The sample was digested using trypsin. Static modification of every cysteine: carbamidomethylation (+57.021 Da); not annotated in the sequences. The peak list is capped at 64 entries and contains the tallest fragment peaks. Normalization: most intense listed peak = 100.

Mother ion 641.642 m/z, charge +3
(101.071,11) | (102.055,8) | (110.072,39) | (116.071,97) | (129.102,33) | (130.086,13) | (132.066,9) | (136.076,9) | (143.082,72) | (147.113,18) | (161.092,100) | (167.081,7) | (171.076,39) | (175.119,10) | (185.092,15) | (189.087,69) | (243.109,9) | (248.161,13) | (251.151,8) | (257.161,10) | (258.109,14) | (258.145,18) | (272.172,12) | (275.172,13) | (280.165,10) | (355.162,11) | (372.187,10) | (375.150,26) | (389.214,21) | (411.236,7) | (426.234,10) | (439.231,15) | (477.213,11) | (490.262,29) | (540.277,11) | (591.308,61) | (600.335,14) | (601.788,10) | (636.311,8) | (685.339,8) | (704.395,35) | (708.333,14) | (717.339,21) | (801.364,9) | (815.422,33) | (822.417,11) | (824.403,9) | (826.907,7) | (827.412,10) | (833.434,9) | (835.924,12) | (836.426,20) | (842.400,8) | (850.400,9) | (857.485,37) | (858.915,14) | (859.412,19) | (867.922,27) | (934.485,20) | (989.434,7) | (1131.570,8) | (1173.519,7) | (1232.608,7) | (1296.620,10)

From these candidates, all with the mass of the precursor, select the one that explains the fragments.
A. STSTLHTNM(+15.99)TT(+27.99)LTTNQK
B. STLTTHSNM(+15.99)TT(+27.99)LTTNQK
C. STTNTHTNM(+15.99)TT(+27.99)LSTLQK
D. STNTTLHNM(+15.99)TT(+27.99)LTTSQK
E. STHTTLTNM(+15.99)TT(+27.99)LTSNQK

A.

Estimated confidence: very likely, 85%
Assignments: imm(Q) at 101.071, imm(H) at 110.072, y1-H2O at 129.102, y1-NH3 at 130.086, y1 at 147.113, a2 at 161.092, b2-H2O at 171.076, b2 at 189.087, internal-NQ at 243.109, internal-LH at 251.151, y2-H2O at 257.161, b3-H2O at 258.109, y2-NH3 at 258.145, y2 at 275.172, y3-NH3 at 372.187, y3 at 389.214, internal-STLH at 439.231, y4 at 490.262, y5 at 591.308, y6 at 704.395, b13-H2O 2+ at 708.333, b13 2+ at 717.339, y7-H2O at 815.422, y14 2+ at 824.403, y7 at 833.434, y15-CH4SO 2+ at 835.924, y15-CH4SO 2+ isotope at 836.426, b8 at 842.400, y15-H2O 2+ at 858.915, y15-NH3 2+ at 859.412, y15 2+ at 867.922, y8 at 934.485, b9 at 989.434, y10-CH4SO at 1131.570, y11-CH4SO at 1232.608, y11 at 1296.620